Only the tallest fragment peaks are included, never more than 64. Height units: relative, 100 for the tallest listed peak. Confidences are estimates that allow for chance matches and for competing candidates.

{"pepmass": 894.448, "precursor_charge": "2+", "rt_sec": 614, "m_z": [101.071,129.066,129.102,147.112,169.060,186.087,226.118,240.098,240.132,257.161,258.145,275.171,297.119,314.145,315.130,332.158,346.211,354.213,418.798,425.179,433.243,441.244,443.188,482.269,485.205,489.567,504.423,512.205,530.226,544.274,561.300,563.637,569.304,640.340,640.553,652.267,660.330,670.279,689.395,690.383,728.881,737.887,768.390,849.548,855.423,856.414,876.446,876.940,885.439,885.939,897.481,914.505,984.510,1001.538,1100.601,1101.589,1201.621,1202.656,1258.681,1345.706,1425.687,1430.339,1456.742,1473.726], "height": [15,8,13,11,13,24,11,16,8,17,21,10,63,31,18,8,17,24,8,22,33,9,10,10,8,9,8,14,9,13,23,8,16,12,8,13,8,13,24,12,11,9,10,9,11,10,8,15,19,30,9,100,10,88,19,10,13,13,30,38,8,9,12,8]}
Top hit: EGQQSGTVSPQKQSAQK
How sure: 0.99
Modifications: none
Assigned peaks: 101.071 -> immonium Q, 129.102 -> y1-18, 147.112 -> y1, 169.060 -> b2-18, 186.087 -> int. GQ, 226.118 -> int. PQ, 257.161 -> y2-18, 258.145 -> y2-17, 275.171 -> y2, 297.119 -> b3-18, 314.145 -> int. GQQ, 315.130 -> b3, 346.211 -> y3, 354.213 -> int. PQK, 425.179 -> b4-18, 433.243 -> y4, 441.244 -> int. SPQK, 443.188 -> b4, 482.269 -> int. PQKQ, 512.205 -> b5-18, 530.226 -> b5, 544.274 -> y5-17, 561.300 -> y5, 569.304 -> int. PQKQS, 640.340 -> int. PQKQSA, 670.279 -> b7-18, 689.395 -> y6, 728.881 -> y14-17^2, 885.439 -> parent-18^2, 885.939 -> parent-17^2, 897.481 -> y8-17, 914.505 -> y8, 984.510 -> y9-17, 1001.538 -> y9, 1100.601 -> y10, 1258.681 -> y12, 1345.706 -> y13, 1456.742 -> y14-17

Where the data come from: Sample details: run type: standard. Fragmentation mode: HCD. The peptides are synthetic standards.